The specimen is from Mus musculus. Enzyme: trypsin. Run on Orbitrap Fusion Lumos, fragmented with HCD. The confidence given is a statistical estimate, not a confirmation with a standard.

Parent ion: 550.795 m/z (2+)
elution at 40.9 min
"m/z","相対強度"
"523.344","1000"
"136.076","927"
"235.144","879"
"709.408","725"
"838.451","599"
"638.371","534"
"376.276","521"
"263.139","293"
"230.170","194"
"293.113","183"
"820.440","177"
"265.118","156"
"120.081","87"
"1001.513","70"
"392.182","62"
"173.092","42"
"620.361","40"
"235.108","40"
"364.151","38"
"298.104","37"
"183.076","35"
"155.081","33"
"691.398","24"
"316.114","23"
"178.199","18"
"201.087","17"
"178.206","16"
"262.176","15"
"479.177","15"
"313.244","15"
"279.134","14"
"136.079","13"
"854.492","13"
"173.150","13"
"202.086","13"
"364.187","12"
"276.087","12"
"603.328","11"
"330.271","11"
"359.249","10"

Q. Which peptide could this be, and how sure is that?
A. VYEADFK(tmt), probability 99%

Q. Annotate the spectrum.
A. 523.34 is y2, 136.08 is imm Y, 235.14 is a2, 709.41 is y4, 838.45 is y5, 638.37 is y3, 376.28 is y1, 263.14 is b2, 230.17 is cleaved tag, 293.11 is internal YE, 820.44 is y5-H2O, 265.12 is internal YE-CO, 120.08 is imm F, 1001.51 is y6, 392.18 is b3, 173.09 is internal EA-CO, 620.36 is y3-H2O, 364.15 is internal YEA, 298.10 is internal EAD-H2O, 183.08 is internal EA-H2O, 691.40 is y4-H2O, 316.11 is internal EAD, 201.09 is internal EA, 479.18 is internal YEAD, 364.19 is a3, 359.25 is y1-NH3

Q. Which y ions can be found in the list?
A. y1, y2, y3, y4, y5 and y6.

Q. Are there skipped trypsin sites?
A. No missed sites.

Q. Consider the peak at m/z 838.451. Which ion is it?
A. Peak at m/z 838.451, assigned y5: the last 5 residues (EADFK), charge 1+.